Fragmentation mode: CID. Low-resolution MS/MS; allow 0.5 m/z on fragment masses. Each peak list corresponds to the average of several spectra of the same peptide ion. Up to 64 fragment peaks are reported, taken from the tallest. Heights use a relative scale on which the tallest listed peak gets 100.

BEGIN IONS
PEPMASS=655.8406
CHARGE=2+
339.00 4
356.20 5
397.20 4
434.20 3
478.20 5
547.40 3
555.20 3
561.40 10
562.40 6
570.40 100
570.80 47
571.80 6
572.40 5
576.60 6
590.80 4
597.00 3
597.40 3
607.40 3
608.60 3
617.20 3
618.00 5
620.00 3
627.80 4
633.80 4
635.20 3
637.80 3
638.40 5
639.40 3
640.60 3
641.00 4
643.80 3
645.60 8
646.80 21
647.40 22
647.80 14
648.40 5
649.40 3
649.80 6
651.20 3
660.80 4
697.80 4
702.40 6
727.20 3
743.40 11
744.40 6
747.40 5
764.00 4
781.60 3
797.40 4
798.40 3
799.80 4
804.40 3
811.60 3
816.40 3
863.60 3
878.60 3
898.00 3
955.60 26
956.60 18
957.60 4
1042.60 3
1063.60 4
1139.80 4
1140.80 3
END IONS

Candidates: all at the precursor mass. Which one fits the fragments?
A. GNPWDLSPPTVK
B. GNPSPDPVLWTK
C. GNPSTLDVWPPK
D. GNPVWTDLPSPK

B
Matched b and y ions by option: 4 for A, 13 for B, 7 for C and 4 for D.

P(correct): 99%
Ions assigned:
570.40 → y10 2+
955.60 → y8
646.80 → precursor-H2O 2+
956.60 → y8 isotope
743.40 → y6
561.40 → y10-H2O 2+
744.40 → y6 isotope
356.20 → b4
747.40 → b8-NH3
1139.80 → y10
1063.60 → b10
1042.60 → y9
1140.80 → y10 isotope
547.40 → y4
434.20 → y3